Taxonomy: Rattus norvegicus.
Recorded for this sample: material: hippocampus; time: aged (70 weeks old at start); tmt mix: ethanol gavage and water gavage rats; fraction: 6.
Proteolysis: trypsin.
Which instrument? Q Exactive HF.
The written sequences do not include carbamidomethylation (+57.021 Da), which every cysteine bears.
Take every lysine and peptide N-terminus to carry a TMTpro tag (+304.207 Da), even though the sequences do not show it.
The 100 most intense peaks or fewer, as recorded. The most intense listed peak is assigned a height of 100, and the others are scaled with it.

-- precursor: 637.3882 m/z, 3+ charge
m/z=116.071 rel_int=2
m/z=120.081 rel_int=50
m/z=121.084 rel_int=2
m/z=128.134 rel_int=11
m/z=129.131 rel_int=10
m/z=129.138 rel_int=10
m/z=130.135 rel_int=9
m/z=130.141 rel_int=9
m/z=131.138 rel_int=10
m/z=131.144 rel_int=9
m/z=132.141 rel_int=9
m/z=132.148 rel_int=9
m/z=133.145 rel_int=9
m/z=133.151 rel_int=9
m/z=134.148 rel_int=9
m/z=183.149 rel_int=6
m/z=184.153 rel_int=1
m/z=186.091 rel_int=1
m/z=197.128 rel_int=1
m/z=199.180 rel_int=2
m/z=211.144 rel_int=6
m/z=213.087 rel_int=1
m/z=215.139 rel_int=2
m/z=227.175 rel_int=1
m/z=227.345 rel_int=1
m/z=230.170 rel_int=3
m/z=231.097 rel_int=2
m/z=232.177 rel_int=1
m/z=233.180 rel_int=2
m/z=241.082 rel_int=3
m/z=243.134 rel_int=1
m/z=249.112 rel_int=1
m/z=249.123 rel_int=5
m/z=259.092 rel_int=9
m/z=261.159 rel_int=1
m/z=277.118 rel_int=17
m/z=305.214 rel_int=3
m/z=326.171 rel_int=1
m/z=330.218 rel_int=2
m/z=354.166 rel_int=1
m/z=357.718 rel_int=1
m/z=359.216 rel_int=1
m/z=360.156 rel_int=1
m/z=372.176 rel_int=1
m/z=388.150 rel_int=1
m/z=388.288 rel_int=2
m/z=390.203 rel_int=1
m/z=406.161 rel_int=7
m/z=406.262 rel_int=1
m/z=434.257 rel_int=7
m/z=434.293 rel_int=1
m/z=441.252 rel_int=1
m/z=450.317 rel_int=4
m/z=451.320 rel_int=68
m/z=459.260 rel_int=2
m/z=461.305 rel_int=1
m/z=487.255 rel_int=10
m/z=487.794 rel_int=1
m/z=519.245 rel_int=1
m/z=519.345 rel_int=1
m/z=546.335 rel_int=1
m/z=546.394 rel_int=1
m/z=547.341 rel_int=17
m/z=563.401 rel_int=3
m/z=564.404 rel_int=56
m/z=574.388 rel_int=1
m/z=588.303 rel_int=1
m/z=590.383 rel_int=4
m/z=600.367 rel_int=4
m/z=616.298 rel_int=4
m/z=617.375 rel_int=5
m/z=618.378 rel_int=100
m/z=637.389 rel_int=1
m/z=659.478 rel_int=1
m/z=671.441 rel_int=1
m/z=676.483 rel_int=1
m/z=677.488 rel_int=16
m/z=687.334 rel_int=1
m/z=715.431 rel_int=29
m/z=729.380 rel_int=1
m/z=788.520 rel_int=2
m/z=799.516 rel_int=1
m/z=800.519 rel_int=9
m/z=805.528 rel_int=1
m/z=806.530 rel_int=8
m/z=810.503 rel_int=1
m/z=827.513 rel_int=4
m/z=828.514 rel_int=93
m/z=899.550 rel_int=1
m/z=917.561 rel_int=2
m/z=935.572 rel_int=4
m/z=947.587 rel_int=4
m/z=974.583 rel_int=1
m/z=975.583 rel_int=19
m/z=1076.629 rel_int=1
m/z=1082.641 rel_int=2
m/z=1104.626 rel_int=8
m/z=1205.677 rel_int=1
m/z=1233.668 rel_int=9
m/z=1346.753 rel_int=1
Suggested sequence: ELAPLFEELIK
ID confidence: 99%
Runners-up: -
Modifications: only the fixed ones; Molecular formula: C78[13C]14H150N14[15N]4O24; Calculated mass: 1909.1421 Da; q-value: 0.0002; Protein: Ragulator complex protein LAMTOR3 (Lamtor3, Q5U204); Taxon: Rattus norvegicus; Observed mass: 1909.143 Da; Order not fixed by the main ion series: none
Identified fragments:
- 618.378: b3
- 828.514: b5
- 451.320: y1
- 564.404: y2
- 120.081: immonium F
- 715.431: b4
- 975.583: b6
- 277.118: int(FE)
- 547.341: b2
- 677.488: y3
- 128.134: tag reporter
- 487.255: int(PLFE)
- 129.138: tag reporter
- 131.138: tag reporter
- 129.131: tag reporter
- 132.148: tag reporter
- 130.135: tag reporter
- 133.145: tag reporter
- 131.144: tag reporter
- 259.092: int(EE)
- 1233.668: b8
- 800.519: a5
- 134.148: tag reporter
- 130.141: tag reporter
- 133.151: tag reporter
- 132.141: tag reporter
- 806.530: y4
- 1104.626: b7
- 406.161: int(FEE)
- 434.257: b1
- 211.144: int(PL)
- 183.149: int(PL-CO)
- 249.123: int(FE-CO)
- 616.298: int(PLFEE)
- 590.383: a3
- 947.587: a6
- 935.572: y5
- 600.367: b3-H2O
- 241.082: int(EE-H2O)
- 305.214: whole tag
- 788.520: y4-H2O
- 121.084: immonium F M+1
- 199.180: int(LI-CO)
- 215.139: int(EL-CO)
- 917.561: y5-H2O
- 1082.641: y6
- 231.097: int(EE-CO)
- 388.150: int(FEE-H2O)
- 519.345: a2
- 243.134: int(EL)
- 372.176: int(EEL)
- 406.262: a1
- 1205.677: a8
- 390.203: int(LFE)
- 1346.753: b9
- 354.166: int(EEL-H2O)
- 519.245: int(LFEE)
- 434.293: y1-NH3
- 637.389: precursor³⁺
- 261.159: int(LF)
- 546.394: y2-H2O
- 659.478: y3-H2O
- 729.380: int(PLFEEL)
- 227.175: int(LI)
- 810.503: b5-H2O
- 184.153: int(PL-CO) M+1
- 1076.629: a7